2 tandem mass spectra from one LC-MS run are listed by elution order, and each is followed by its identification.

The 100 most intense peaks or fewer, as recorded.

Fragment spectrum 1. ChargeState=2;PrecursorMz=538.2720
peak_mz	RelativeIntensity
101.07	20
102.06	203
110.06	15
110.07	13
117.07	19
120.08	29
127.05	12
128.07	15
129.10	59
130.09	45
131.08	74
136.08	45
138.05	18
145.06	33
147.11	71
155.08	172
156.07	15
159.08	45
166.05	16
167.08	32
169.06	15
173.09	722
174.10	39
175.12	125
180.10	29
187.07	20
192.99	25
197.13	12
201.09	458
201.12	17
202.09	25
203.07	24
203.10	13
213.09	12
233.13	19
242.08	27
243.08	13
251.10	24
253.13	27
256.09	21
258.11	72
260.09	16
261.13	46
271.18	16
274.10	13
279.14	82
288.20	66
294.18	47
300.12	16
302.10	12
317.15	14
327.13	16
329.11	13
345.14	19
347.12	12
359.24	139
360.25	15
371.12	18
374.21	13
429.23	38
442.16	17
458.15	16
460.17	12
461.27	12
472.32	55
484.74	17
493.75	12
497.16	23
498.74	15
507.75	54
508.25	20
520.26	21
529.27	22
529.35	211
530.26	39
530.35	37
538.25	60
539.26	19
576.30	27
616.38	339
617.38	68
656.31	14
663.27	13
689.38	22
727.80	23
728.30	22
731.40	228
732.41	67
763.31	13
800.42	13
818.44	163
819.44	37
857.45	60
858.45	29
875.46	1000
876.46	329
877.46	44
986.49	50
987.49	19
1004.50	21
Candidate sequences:
- AEGSDSGLALR [near certain, 99%]
Precursor error: -1.0 ppm | Matched intensity: 77% | Organism: Homo sapiens | Stretches of unproven order: none
Interpreted peaks:
y(1) +R	175.12
y(2) +L	288.20
y(3) +A	359.24
y(4) +L	472.32
y(5) +G	529.35
y(6) +S	616.38
y(7) +D	731.40
y(8) +S	818.44
y(9) +G	875.46
y(10) +E	1004.50
b(2) +AE	201.09
b(3) +G	258.11
b(4) +S	345.14
b(5) +D	460.17
y(2)-NH3	271.18
y(8)-H2O	800.42
y(9)-H2O	857.45
y(9)-H2O 2+	429.23
y(10)-H2O	986.49
y(10)-H2O 2+	493.75
b(4)-H2O	327.13
b(5)-H2O	442.16
a(2)	173.09
a(4)	317.15
parent-H2O 2+	529.27
internal GS-CO	117.07
internal GS-H2O	127.05
internal GS	145.06
internal EG-CO	159.08
internal EG-H2O	169.06
internal EG	187.07
internal SD	203.07
internal GSD-H2O	242.08
internal EGS-H2O	256.09
internal GSD	260.09
internal EGS	274.10
internal GSDS	347.12
E immonium	102.06
a(2) isotope	174.10
b(2) isotope	202.09
y(3) isotope	360.25
y(5) isotope	530.35
y(6) isotope	617.38
y(7) isotope	732.41
y(8) isotope	819.44
y(9)-H2O isotope	858.45
y(9) isotope	876.46
y(9) 2nd isotope	877.46
y(10)-H2O isotope	987.49

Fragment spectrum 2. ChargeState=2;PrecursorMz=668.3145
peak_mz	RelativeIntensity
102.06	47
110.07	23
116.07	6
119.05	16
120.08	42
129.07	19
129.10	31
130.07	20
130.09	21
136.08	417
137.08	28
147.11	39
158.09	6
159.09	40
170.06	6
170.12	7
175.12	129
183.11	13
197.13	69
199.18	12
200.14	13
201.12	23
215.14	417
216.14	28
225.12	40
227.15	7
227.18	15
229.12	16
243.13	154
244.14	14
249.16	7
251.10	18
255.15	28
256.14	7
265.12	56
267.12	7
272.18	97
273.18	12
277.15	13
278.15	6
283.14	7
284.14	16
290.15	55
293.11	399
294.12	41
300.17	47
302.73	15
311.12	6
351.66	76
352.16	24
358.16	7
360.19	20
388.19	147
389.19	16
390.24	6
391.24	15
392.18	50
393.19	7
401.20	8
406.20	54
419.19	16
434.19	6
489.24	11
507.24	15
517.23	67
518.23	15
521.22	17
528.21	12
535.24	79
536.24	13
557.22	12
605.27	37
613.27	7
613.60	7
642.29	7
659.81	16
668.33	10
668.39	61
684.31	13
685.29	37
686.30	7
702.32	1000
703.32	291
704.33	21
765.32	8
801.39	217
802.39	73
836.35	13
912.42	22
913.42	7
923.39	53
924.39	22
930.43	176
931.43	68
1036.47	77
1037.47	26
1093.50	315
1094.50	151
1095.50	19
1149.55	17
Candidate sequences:
- Q[Deamidated]IYEVPWEDR [near certain, 99%]
Precursor error: +0.1 ppm | Matched intensity: 85% | Organism: Homo sapiens | Stretches of unproven order: Q1-I2
Interpreted peaks:
y(1) +R	175.12
y(2) +D	290.15
y(3) +E	419.19
y(4) +W	605.27
y(5) +P	702.32
y(5) 2+	351.66
y(6) +V	801.39
y(6) 2+	401.20
y(7) +E	930.43
y(8) +Y	1093.50
b(2) +Q[Deamidated]I	243.13
b(3) +Y	406.20
b(4) +E	535.24
y(1)-NH3	158.09
y(5)-H2O	684.31
y(5)-NH3	685.29
y(7)-H2O	912.42
b(2)-H2O	225.12
b(3)-H2O	388.19
b(4)-H2O	517.23
a(1)	102.06
a(2)	215.14
a(4)	507.24
parent-NH3 2+	659.81
internal VP	197.13
internal EV-CO	201.12
internal EV	229.12
internal IY-CO	249.16
internal PW-CO	256.14
internal YE-CO	265.12
internal IY	277.15
internal PW	284.14
internal YE	293.11
internal YEV	392.18
internal YEVP	489.24
internal PWED	528.21
Y immonium	136.08
W immonium	159.09
Y immonium isotope	137.08
a(2) isotope	216.14
b(2) isotope	244.14
internal YE isotope	294.12
y(5) 2+ isotope	352.16
b(3)-H2O isotope	389.19
internal YEV isotope	393.19
b(4)-H2O isotope	518.23
b(4) isotope	536.24
y(5)-NH3 isotope	686.30
y(5) isotope	703.32
y(5) 2nd isotope	704.33
y(6) isotope	802.39
y(7)-H2O isotope	913.42
y(7) isotope	931.43
y(8) isotope	1094.50
y(8) 2nd isotope	1095.50

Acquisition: Species of origin: Homo sapiens. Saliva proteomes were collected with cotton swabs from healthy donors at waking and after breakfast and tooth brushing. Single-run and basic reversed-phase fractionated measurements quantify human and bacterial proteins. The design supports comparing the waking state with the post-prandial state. Recorded for this sample: material: saliva; clinical group: healthy; fraction: 8. Precursor fragmentation: HCD.